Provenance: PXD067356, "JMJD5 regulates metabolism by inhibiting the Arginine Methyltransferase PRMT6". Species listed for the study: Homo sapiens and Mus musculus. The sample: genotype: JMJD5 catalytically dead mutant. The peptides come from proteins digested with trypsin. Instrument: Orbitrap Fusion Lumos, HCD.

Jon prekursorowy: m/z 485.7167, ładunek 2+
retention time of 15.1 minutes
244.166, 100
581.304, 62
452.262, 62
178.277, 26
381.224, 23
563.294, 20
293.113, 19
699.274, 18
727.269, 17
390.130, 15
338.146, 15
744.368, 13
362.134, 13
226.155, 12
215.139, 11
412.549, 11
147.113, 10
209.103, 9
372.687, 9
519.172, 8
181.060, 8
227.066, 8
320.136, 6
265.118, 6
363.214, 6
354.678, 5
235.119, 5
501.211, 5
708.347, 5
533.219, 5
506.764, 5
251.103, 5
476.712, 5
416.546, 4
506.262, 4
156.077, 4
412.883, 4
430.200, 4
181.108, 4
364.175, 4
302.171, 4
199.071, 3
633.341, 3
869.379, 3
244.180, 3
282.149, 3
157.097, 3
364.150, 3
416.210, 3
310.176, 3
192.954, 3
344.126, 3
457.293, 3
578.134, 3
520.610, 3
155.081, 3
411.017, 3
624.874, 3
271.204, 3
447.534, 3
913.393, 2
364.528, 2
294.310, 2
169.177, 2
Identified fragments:
147.113: y1 +K
244.166: y2 +P
381.224: y3 +H
452.262: y4 +A
581.304: y5 +E
744.368: y6 +Y
372.687: y6²⁺
430.200: y7²⁺ +D
227.066: b2 +(pyro)-QD
390.130: b3 +Y
519.172: b4 +E
727.269: b6 +AH
226.155: y2-H2O
363.214: y3-H2O
563.294: y5-H2O
282.149: y5-H2O²⁺
364.175: y6-NH3²⁺
199.071: a2
362.134: a3
699.274: a6
476.712: parent-H2O²⁺
181.108: int. AH-CO
209.103: int. AH
235.119: int. HP
265.118: int. YE-CO
293.113: int. YE
320.136: int. EAH-H2O
338.146: int. EAH
364.150: int. YEA
501.211: int. YEAH
Interpretation: (pyro)-QDYEAHPK
Posterior probability: 99%
Other candidates: nothing close
Mods: cyclisation to pyroglutamate on the N-terminus
Formula: C43H59N11O15
Calculated mass: 969.4192 Da
Precursor mass error: -0.4 ppm
Cleavages seen: 7 of 7
Protein match: DNA polymerase kappa (POLK, Q9UBT6)
Protein positions: 684-691
Precursor neutral mass: 969.419 Da
Order taken from the database: none